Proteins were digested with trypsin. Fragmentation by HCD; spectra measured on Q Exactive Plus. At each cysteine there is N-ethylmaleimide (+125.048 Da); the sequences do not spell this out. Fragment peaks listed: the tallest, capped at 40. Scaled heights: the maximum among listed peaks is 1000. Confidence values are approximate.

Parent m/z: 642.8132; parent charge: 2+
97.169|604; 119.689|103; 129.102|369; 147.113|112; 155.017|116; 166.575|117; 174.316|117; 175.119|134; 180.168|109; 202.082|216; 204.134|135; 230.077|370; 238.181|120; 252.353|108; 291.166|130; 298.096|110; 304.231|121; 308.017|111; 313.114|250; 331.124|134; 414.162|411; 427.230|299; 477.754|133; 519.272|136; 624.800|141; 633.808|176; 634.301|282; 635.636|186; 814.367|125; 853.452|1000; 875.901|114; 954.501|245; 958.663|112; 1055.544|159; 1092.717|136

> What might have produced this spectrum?
NDTTPQHSLSGK, very strong, 99%

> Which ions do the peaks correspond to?
129.10 (y1-H2O), 147.11 (y1), 202.08 (a2), 204.13 (y2), 230.08 (b2), 291.17 (y3), 313.11 (b3-H2O), 331.12 (b3), 414.16 (b4-H2O), 427.23 (y8++), 477.75 (y9++), 519.27 (y10-H2O++), 633.81 (p-H2O++), 634.30 (p-NH3++), 853.45 (y8), 954.50 (y9), 1055.54 (y10)

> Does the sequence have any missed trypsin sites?
The peptide contains none.

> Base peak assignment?
The ion observed at m/z 853.452 is y8. It represents the last 8 residues (PQHSLSGK), charge 1+.

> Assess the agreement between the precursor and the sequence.
Calc. m/z 642.8126, error +1.0 ppm.